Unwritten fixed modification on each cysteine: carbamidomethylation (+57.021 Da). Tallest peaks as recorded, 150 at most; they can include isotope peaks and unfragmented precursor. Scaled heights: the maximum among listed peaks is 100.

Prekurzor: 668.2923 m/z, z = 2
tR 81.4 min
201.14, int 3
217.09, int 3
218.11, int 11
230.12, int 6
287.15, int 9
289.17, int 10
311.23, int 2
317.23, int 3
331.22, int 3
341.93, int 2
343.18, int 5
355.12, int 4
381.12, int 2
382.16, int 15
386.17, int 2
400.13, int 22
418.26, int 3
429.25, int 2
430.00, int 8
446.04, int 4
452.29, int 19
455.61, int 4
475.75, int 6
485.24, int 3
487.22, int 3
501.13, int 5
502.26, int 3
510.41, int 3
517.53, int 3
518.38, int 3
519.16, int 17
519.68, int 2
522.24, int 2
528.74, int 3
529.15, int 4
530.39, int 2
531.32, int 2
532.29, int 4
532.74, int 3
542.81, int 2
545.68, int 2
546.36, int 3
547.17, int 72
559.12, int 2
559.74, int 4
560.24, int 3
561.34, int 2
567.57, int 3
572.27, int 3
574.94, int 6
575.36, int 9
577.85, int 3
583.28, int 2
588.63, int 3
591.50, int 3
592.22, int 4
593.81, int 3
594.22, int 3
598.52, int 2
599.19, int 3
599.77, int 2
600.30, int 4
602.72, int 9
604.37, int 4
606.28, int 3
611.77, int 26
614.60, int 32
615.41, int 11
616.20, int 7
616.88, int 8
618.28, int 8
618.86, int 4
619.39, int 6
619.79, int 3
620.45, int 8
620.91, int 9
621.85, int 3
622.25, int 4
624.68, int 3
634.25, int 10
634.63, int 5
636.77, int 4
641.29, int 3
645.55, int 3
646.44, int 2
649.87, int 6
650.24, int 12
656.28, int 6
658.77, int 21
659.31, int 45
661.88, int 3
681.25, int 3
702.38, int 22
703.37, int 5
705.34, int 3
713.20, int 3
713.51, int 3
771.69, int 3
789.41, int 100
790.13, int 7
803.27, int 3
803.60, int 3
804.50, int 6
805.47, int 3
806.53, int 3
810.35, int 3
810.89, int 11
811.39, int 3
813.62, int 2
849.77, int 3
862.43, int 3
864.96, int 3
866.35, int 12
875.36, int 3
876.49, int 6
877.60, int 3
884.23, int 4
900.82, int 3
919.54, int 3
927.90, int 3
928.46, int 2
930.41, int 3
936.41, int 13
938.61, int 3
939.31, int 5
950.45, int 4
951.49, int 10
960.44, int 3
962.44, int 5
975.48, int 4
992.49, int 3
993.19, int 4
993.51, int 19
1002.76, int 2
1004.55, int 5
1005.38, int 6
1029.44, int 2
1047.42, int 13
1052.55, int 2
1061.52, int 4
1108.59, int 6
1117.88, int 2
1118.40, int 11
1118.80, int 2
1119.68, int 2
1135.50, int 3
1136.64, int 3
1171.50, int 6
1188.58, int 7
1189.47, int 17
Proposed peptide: [Acetyl]-AGGDGFSSYYAAK (confidence 99%)
Monoisotopic mass: 1334.5779 Da
Precursor error: -5.9 ppm
Matched intensity: 46%
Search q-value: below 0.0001
Protein match: AAA+ ATPase domain-containing protein (AB1Y20_002379, A0AB34JAW5)
Taxon: Prymnesium parvum
Observed mass: 1334.570 Da
What each peak is: 218.11 -> y2 | 289.17 -> y3 | 452.29 -> y4 | 702.38 -> y6 | 789.41 -> y7 | 936.41 -> y8 | 993.51 -> y9 | 611.77 -> y12^2+ | 400.13 -> b5 | 547.17 -> b6 | 634.25 -> b7 | 1047.42 -> b10 | 1118.40 -> b11 | 1189.47 -> b12 | 201.14 -> y2-NH3 | 975.48 -> y9-H2O | 602.72 -> y12-H2O^2+ | 382.16 -> b5-H2O | 529.15 -> b6-H2O | 866.35 -> b9-H2O | 1029.44 -> b10-H2O | 1171.50 -> b12-H2O | 659.31 -> p-H2O^2+ | 703.37 -> y6 13C

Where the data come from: Material from Prymnesium parvum was analysed. Proteins were proteolysed with trypsin. Instrument used: Orbitrap Fusion. Fragmentation used: CID. Fragments were measured at unit resolution, so match them within 0.5 m/z.